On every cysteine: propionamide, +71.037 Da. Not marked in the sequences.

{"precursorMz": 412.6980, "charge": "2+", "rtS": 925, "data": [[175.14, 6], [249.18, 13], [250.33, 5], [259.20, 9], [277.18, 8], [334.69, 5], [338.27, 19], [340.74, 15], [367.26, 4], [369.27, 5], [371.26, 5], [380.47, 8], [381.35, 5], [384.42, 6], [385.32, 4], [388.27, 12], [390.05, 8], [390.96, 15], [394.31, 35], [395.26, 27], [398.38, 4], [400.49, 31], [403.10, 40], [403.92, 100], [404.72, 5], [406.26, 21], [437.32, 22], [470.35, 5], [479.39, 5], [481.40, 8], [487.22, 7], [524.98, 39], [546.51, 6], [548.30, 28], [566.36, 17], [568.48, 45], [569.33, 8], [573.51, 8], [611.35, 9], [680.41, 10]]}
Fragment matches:
175.14 → y_1
338.27 → y_2
437.32 → y_3
566.36 → y_4
680.41 → y_5
340.74 → y_5 2+
369.27 → y_6 2+
259.20 → b_3
388.27 → b_4
487.22 → b_5
548.30 → y_4-H2O
371.26 → b_4-NH3
470.35 → b_5-NH3
403.92 → p-H2O 2+
Sequences that fit:
- SGNEVYR 0.99
PTMs: none
Theoretical neutral mass: 823.3824 Da
Error: -1.2 ppm
Intensity explained: 41%
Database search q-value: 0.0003
Residues the ladder does not order: none

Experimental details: Origin (species): Clostridioides difficile 630. Digestion was done with trypsin. Spectra were acquired by CID fragmentation; the instrument was LTQ Orbitrap Velos. The fragment scans are low resolution (about ±0.5 m/z).